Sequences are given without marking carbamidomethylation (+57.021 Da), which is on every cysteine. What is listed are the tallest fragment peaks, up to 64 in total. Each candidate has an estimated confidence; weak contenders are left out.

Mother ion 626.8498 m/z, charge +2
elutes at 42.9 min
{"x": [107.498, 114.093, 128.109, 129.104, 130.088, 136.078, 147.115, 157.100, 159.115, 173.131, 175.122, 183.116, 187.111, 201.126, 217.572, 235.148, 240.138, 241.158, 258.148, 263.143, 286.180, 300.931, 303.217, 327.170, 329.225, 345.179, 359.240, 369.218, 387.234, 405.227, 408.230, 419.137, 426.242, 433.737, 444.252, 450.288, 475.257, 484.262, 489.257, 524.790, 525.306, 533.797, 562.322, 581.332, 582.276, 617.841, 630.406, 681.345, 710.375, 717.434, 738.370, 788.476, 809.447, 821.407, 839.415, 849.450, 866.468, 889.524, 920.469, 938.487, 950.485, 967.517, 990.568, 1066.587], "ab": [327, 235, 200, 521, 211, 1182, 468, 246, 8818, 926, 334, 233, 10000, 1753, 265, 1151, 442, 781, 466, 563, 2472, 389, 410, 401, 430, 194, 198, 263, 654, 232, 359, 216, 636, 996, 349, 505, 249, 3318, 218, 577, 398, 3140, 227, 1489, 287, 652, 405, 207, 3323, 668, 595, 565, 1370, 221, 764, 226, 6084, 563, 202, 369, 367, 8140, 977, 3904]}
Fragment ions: y1 +K (147.115); y2 +R (303.217); y3 +F (450.288); y4 +M (581.332); y5 +E (710.375); y6 +V (809.447); y6^2 (405.227); y7 +G (866.468); y7^2 (433.737); y8 +T (967.517); y8^2 (484.262); y9 +V (1066.587); y9^2 (533.797); b2 +SV (187.111); b3 +V (286.180); b4 +T (387.234); b5 +G (444.252); y1-H2O (129.104); y1-NH3 (130.088); y8-NH3 (950.485); y8-H2O^2 (475.257); y9-H2O^2 (524.790); b4-H2O (369.218); b5-H2O (426.242); b6-H2O (525.306); a2 (159.115); prec-H2O^2 (617.841); int. GV (157.100); int. VT-CO (173.131); int. VT-H2O (183.116); int. VT (201.126); int. VTG-H2O (240.138); int. VTG (258.148)
Sequence: SVVTGVEMFRK (confidence 0.99)
Formula: C55H93N15O16S
Theoretical neutral mass: 1251.6645 Da
Precursor error: +16.4 ppm
Backbone bonds with an ion: 9 of 10
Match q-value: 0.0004
Protein: Elongation factor Tu (tuf, A0A1D2KGU1)
Species: Brochothrix thermosphacta
Measured neutral mass: 1251.685 Da
Order not fixed by the main ion series: S1-V2

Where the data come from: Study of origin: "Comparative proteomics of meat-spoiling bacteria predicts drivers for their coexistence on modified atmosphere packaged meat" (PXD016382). Sample details: material: bacterial cells; medium: meat simulation medium; time: exponential growth phase. The sample was digested using trypsin. Mass spectrometer Q Exactive HF-X, fragmentation HCD.